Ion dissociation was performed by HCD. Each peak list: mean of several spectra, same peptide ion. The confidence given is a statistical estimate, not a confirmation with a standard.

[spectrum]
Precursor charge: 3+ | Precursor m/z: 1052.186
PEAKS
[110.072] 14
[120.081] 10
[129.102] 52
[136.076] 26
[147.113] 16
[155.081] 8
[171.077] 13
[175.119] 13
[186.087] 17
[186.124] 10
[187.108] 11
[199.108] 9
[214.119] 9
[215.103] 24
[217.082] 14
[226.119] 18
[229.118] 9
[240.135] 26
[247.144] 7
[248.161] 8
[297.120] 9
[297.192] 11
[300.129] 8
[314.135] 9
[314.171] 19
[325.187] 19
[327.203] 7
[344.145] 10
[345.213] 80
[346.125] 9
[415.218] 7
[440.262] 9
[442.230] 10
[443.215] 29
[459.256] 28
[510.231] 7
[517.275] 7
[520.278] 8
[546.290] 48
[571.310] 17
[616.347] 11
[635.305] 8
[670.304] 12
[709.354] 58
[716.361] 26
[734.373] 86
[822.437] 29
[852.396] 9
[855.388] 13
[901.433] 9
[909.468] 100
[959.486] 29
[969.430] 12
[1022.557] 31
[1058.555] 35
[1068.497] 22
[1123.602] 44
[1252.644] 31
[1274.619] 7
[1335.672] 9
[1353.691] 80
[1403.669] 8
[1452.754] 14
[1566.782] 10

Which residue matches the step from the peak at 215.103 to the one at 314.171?
The separation is 99.068, consistent with valine (V) at residue mass 99.068.

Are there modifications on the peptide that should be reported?
No modification to report.

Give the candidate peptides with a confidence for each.
  VDVEKYPGAVSEEGQNVTETISLYSNPTK: 0.99

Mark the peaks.
y1-H2O at 129.102 | Imm-Y at 136.076 | y1 at 147.113 | PG internal at 155.081 | GQ internal at 186.087 | NV-CO internal at 186.124 | a2 at 187.108 | PT internal at 199.108 | NV internal at 214.119 | b2 at 215.103 | SE internal at 217.082 | PGA internal at 226.119 | VE internal at 229.118 | y2 at 248.161 | GQN internal at 300.129 | b3 at 314.171 | PGAV internal at 325.187 | y3-H2O at 327.203 | DVE internal at 344.145 | y3 at 345.213 | SEE internal at 346.125 | a4 at 415.218 | y4-NH3 at 442.230 | b4 at 443.215 | y4 at 459.256 | VEKY internal at 520.278 | y5 at 546.290 | b5 at 571.310 | y6 at 709.354 | b6-H2O at 716.361 | b6 at 734.373 | y7 at 822.437 | b17++ at 901.433 | y8 at 909.468 | b9 at 959.486 | y9 at 1022.557 | b10 at 1058.555 | y10 at 1123.602 | y11 at 1252.644 | b12 at 1274.619 | y12-H2O at 1335.672 | y12 at 1353.691 | b13 at 1403.669 | y13 at 1452.754

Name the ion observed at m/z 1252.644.
mz=1252.644; ion=y11; description=the last 11 residues (ETISLYSNPTK), charge 1+

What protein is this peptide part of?
Putative lipoprotein AcfD homolog (yghJ, P0CK95), residues 1049 to 1077.

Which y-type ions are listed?
y1, y2, y3, y4, y5, y6, y7, y8, y9, y10, y11, y12 and y13.